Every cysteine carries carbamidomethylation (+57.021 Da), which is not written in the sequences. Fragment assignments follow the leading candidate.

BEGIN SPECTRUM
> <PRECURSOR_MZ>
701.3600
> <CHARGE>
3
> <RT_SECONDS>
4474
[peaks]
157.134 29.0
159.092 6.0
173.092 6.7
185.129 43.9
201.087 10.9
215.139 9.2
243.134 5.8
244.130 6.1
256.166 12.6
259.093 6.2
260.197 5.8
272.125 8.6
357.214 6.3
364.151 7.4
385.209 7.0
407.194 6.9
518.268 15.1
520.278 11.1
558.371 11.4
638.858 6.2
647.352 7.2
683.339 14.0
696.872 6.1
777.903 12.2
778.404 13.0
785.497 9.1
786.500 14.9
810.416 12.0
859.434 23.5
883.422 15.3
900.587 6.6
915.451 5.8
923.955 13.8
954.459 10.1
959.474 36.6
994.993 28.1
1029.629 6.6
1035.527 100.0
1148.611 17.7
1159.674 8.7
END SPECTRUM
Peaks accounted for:
260.197  y2
647.352  y5
810.416  y6
1035.527  y8
518.268  y8++
1148.611  y9
638.858  y10++
777.903  y12++
859.434  y13++
923.955  y14++
959.474  y15++
994.993  y16++
185.129  b2
256.166  b3
385.209  b4
954.459  b8
915.451  y14-NH3++
157.134  a2
357.214  a4
173.092  AE-CO internal
201.087  AE internal
244.130  DK internal
272.125  AAE internal
364.151  AEY internal
407.194  YDK internal
520.278  YDKL internal
159.092  W immonium
778.404  y12++ isotope
Hits:
1. IAAEYYDKLPQYNSWIK: 99%
Modified residues: none
Molecular formula: C100H144N22O28
Calculated monoisotopic mass: 2101.0520 Da
Precursor error: +2.9 ppm
Bond coverage: 11 of 16
Neutral mass: 2101.058 Da

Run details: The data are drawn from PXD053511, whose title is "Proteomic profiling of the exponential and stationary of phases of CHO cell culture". Derived from Cricetulus griseus. Recorded for this sample: strain: CHO-K1GS (non-antibody producing); material: cell pellet; medium: CD FortiCHO with 4 mM L-glutamine; treatment: cycloheximide before harvest; dose: 100 µg/ml for 5 min; time: 96 h (exponential phase). Digest: trypsin. Peptides were fragmented with HCD and the spectra were recorded on Orbitrap Eclipse.